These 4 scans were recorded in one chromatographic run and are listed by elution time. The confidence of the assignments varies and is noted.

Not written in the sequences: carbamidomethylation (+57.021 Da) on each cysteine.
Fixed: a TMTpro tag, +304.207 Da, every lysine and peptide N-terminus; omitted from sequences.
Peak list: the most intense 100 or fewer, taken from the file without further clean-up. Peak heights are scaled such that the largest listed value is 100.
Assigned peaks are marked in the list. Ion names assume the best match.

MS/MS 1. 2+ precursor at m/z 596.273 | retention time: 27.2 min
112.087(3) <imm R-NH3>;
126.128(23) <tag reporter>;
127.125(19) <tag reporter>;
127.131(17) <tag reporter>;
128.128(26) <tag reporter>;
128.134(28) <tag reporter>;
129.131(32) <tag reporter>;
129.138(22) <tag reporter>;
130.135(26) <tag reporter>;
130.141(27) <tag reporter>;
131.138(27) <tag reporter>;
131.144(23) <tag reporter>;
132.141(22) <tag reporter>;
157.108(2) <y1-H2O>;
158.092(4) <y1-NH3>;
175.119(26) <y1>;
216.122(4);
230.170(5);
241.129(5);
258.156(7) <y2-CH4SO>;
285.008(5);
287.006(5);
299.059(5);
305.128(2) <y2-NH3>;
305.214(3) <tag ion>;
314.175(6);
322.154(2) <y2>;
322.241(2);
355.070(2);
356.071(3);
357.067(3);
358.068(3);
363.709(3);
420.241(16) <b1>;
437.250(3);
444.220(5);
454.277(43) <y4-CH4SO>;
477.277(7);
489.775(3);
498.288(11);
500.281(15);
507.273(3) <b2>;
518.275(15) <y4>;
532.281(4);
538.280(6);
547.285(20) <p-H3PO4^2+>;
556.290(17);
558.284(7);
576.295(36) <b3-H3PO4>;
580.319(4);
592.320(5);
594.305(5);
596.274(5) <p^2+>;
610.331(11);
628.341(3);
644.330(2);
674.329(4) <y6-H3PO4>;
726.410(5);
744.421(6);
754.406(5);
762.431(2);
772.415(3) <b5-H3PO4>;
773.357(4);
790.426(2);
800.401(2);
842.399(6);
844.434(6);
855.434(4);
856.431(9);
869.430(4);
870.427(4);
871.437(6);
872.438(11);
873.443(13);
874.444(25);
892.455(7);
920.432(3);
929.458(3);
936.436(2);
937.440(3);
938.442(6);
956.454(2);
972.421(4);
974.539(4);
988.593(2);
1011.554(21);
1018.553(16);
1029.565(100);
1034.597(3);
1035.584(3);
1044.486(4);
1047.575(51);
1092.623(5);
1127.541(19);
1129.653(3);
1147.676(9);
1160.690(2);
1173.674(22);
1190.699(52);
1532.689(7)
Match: DSS(ph)PVM(ox)R - 99%
Modifications: phosphorylation on S3 and oxidation on M6
Monoisotopic mass: 1190.5327 Da
Intensity explained: 44%
Bond coverage: 5 of 6
From protein: Retinoblastoma-like protein 2 (Rbl2, Q64700)

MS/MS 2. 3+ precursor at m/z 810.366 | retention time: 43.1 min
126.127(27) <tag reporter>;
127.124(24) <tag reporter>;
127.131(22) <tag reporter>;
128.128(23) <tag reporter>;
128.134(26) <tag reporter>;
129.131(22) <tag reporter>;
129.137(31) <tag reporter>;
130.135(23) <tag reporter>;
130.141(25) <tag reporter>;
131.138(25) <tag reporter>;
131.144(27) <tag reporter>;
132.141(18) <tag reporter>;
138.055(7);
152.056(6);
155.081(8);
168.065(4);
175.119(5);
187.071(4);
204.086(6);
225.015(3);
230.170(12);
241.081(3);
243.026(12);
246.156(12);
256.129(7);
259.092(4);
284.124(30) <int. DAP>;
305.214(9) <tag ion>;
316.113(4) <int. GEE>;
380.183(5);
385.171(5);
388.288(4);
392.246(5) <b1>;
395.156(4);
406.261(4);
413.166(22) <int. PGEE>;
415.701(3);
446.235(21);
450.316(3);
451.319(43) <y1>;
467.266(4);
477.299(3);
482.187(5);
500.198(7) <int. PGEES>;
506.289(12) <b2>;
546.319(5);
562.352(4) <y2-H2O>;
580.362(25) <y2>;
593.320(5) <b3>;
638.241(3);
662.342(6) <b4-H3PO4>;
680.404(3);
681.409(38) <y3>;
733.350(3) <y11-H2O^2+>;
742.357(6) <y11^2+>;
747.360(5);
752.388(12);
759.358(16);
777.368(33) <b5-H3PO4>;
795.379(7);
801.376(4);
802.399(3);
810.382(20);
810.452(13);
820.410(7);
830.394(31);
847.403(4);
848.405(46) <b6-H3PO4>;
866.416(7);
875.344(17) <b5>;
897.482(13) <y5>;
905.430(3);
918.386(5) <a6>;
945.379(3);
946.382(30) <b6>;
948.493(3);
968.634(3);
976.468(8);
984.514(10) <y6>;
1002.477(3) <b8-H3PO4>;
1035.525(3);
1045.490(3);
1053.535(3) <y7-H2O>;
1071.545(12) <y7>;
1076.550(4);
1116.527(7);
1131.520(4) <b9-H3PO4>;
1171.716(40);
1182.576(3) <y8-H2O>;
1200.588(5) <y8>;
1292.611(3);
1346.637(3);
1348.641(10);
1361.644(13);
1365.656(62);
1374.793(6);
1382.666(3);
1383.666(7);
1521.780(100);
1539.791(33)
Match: SNSS(ph)DAPGEESSSETEK - 95%
Modifications: phosphorylation on S4
Monoisotopic mass: 2428.0776 Da
Intensity explained: 53%
Bond coverage: 12 of 16
From protein: Nucleolar RNA helicase 2 (Ddx21, Q9JIK5)

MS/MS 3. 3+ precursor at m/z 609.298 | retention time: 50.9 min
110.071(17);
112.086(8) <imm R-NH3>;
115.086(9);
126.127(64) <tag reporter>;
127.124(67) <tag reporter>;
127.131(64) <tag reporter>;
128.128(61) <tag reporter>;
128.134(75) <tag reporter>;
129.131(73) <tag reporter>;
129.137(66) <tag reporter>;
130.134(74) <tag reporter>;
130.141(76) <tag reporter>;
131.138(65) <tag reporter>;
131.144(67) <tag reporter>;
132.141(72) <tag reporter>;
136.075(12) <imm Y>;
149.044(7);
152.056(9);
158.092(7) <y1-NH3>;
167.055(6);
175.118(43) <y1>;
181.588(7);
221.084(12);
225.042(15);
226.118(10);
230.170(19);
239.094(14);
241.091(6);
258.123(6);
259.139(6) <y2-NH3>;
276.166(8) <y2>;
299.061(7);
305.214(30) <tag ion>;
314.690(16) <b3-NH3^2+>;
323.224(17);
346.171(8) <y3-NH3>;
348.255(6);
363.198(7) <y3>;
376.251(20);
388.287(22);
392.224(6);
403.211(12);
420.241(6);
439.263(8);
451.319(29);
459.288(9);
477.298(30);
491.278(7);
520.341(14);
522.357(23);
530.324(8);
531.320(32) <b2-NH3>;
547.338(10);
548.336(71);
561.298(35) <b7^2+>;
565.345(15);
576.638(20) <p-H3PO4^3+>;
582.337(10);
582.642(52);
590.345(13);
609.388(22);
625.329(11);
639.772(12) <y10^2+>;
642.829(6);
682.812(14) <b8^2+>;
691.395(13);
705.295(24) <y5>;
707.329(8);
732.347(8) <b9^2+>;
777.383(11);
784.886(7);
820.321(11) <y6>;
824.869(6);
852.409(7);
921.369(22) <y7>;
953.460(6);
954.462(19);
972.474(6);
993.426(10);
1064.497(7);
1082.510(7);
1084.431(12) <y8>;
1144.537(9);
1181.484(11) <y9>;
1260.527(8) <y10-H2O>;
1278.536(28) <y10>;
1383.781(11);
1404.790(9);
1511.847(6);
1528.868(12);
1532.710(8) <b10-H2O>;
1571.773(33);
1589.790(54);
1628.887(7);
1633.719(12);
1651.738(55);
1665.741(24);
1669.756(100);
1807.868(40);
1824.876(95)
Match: SRPPYTDY(ph)VSTR - 99%
Modifications: phosphorylation on Y8
Monoisotopic mass: 1824.8732 Da
Intensity explained: 51%
Bond coverage: 10 of 11
From protein: Serine/threonine-protein kinase ICK (Cilk1, Q9JKV2)

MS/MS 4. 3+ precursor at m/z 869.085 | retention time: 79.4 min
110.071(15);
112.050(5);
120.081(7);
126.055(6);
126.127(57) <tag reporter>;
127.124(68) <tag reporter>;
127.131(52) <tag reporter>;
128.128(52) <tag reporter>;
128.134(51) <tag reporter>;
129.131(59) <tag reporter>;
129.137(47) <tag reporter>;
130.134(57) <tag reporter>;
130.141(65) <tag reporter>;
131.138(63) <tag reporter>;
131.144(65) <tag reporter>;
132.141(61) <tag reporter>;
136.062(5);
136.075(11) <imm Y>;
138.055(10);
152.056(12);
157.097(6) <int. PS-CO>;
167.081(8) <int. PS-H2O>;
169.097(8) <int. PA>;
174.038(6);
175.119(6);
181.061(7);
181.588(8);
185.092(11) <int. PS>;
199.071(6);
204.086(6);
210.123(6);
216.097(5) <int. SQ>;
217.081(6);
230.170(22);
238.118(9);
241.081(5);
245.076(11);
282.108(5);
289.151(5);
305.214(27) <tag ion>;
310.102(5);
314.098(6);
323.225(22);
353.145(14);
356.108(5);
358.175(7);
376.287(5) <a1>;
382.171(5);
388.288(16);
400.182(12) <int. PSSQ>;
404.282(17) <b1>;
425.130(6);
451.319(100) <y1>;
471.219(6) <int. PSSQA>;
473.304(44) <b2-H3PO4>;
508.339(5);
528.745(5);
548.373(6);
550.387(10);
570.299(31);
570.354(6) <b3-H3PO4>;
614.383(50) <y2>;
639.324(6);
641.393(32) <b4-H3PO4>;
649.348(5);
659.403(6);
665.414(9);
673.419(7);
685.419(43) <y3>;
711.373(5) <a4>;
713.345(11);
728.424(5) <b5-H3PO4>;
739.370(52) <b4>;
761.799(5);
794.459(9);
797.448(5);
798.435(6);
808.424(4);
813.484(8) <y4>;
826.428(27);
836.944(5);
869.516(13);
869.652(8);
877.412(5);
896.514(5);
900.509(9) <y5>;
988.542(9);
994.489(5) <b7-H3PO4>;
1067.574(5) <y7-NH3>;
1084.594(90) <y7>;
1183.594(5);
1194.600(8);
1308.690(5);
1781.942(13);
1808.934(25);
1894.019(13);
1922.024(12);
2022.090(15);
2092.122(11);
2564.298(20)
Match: VS(ph)PASS(ph)VDSNIPSSQAYK - 80%; or VS(ph)PASSVDS(ph)NIPSSQAYK - 15%
From protein: AF4/FMR2 family member 4 (Aff4, Q9ESC8)

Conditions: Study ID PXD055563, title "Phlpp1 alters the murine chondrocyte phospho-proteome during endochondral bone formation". Origin (species): Mus musculus. Sample details: material: chondrocytes; extract: phosphopeptide enriched (Fe-NTA); fraction: 03. Protease used: trypsin. Tandem mass spectra were obtained on Orbitrap Fusion Lumos.